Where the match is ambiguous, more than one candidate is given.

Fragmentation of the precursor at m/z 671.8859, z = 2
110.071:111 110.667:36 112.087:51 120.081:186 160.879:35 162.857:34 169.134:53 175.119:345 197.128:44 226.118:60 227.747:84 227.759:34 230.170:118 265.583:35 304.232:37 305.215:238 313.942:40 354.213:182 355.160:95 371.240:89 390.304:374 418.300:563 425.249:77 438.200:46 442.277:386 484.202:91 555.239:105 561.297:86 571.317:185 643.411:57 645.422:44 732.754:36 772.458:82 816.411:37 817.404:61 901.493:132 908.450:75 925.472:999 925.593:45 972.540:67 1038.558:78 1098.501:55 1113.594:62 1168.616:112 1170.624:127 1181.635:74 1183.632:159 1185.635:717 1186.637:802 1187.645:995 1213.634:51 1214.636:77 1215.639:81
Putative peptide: [TMTpro]-LPGAEEAPVR
Assignment confidence: 99%
Calculated monoisotopic mass: 1341.7577 Da
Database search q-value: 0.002
Protein: Kinesin-like protein KIF7 (KIF7, Q2M1P5)
Residues: 8-17
Species: Homo sapiens
Order taken from the database: P2-A4, P8-V9
What each peak is:
y1+ 175.119
y3+ 371.240
y4+ 442.277
y5+ 571.317
y9+ 925.472
b1+ 418.300
b4+ 643.411
b5+ 772.458
b6+ 901.493
b7+ 972.540
y3-NH3+ 354.213
y4-NH3+ 425.249
y9-NH3+ 908.450
a1+ 390.304
internal-PV-CO 169.134
internal-PV 197.128
internal-PGA 226.118
internal-PGAE 355.160
internal-PGAEE 484.202
internal-PGAEEA 555.239
R-NH3 immonium 112.087
intact tag 305.215

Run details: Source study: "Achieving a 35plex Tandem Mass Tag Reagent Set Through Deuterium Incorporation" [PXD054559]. The specimen is from Homo sapiens. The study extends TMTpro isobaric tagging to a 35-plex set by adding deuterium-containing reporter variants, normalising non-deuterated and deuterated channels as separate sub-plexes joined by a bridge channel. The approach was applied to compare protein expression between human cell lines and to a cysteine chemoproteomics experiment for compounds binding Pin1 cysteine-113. Recorded for this sample: material: cells. The digesting enzyme was trypsin. For these spectra the fragmentation method was HCD.